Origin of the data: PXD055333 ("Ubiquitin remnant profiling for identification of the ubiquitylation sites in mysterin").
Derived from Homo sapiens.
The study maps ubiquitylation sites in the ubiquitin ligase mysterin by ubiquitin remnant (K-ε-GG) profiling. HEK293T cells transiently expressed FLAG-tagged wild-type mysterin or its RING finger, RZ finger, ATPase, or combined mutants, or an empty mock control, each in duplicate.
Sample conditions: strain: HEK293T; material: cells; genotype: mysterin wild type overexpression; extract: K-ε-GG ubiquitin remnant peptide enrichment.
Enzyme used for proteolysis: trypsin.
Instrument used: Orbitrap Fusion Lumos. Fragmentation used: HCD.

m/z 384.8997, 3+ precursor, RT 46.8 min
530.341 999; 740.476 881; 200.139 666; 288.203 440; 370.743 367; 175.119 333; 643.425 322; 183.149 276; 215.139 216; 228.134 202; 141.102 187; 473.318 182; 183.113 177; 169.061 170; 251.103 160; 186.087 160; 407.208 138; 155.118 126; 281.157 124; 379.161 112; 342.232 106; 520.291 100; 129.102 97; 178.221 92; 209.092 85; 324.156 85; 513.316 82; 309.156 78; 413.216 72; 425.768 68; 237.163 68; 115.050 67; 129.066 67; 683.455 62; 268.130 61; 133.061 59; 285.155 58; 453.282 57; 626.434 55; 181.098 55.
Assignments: 175.119 [y1] | 186.087 [int. GQ] | 200.139 [a2] | 228.134 [b2] | 268.130 [b3-NH3] | 285.155 [b3] | 288.203 [y2] | 370.743 [y5²⁺] | 413.216 [b4] | 453.282 [int. PIK(+114.04)] | 513.316 [y3-NH3] | 530.341 [y3] | 643.425 [y4] | 740.476 [y5]
Best candidate: NLGQPIK(+114.04)IR [secure, 99%]
Monoisotopic mass: 1151.6775 Da
Explained intensity: 61%
Bond coverage: 7 of 8
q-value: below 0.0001
Protein match: Heat shock 70 kDa protein 4 (HSPA4, P34932)
Species: Homo sapiens
Order not fixed by the main ion series: N1-L2